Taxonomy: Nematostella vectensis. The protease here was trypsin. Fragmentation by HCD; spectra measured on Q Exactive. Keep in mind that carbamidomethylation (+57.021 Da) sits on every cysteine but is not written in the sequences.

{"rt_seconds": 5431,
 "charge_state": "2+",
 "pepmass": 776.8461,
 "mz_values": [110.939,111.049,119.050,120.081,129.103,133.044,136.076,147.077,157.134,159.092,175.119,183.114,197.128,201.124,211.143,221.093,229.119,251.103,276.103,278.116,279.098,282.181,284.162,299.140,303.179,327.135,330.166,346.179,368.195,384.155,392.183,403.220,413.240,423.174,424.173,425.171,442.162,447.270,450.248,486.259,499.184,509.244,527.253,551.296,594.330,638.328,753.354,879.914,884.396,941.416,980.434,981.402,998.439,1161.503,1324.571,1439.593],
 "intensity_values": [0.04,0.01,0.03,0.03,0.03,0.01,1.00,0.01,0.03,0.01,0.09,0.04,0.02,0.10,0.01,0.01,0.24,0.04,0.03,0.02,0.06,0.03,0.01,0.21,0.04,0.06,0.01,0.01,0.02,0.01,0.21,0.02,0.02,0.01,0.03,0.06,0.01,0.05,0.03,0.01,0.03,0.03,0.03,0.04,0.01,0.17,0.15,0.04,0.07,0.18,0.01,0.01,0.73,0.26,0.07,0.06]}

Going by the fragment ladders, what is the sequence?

Precursor neutral mass is 1551.678 Da (m/z 776.8461, charge state 2+).

For the y series, read from the C-terminus and start from water plus a proton (19.018):
y1 175.119: +156.101 = R
y2 303.179: +128.060 = Q
y3 450.248: +147.069 = F
y4 551.296: +101.048 = T
y5 638.328: +87.032 = S
y6 753.354: +115.026 = D
y7 884.396: +131.042 = M
y8 941.416: +57.020 = G
y9 998.439: +57.023 = G
y10 1161.503: +163.064 = Y
y11 1324.571: +163.068 = Y
y12 1439.593: +115.022 = D
From the last y ion to the whole peptide (MH+): 113.09 = L/I

In the b series, reading runs from the N-terminus and begins at a proton (1.007):
b2 229.119: +228.112 = a gap that fits D + L/I, or E + V, or M + P (order open)
b3 392.183: +163.064 = Y

Peptide match IDYYGGMDSTFQR; calc. mass 1551.666 Da. These steps cannot tell L from I.

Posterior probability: 99%
Peak annotations:
175.119: y(1) +R
303.179: y(2) +Q
450.248: y(3) +F
551.296: y(4) +T
638.328: y(5) +S
753.354: y(6) +D
884.396: y(7) +M
941.416: y(8) +G
998.439: y(9) +G
1161.503: y(10) +Y
1324.571: y(11) +Y
1439.593: y(12) +D
229.119: b(2) +ID
392.183: b(3) +Y
980.434: y(9)-H2O
201.124: a(2)
221.093: internal YG
251.103: internal DY-CO
278.116: internal YGG
279.098: internal DY
299.140: internal YY-CO
327.135: internal YY
384.155: internal YYG
442.162: internal DYY
499.184: internal DYYG
120.081: imm(F)
136.076: imm(Y)